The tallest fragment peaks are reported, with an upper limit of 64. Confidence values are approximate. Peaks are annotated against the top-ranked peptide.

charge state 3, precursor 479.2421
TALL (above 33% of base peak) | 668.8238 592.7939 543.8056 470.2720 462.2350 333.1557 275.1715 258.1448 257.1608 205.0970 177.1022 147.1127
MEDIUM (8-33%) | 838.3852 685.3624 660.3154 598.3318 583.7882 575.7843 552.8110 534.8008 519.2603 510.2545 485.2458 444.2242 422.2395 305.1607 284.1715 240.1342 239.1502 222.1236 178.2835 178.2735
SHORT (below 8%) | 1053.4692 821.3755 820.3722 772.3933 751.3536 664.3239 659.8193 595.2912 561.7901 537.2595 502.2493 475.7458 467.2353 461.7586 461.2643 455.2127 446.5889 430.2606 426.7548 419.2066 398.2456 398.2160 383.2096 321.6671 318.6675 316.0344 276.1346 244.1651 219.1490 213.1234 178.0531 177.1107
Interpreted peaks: y1 at 147.1127, a2 at 219.1490, y2 at 284.1715, y3 at 398.2160, y4-H2O at 467.2353, y4 at 485.2458, y10²⁺ at 595.2912, y5 at 598.3318, y11-H2O²⁺ at 659.8193, y11-NH3²⁺ at 660.3154, b5 at 664.3239, y11²⁺ at 668.8238, y6 at 685.3624, b6 at 751.3536, y7 at 772.3933, b7-H2O at 820.3722, b7 at 838.3852
Matches:
#1 VFRTC(cam)SSLSNHK, very high, 99%
Molecular formula: C60H98N20O19S
Theoretical neutral mass: 1434.7038 Da
Mass error: +0.5 ppm
Precursor neutral mass: 1434.704 Da
Order not fixed by the main ion series: R3-C5

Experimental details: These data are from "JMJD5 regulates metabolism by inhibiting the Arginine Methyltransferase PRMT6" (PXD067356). Species in the dataset: Homo sapiens and Mus musculus. Recorded for this sample: genotype: JMJD5 catalytically dead mutant. The protease here was trypsin. The instrument in this experiment was Orbitrap Fusion Lumos; ions were fragmented by HCD.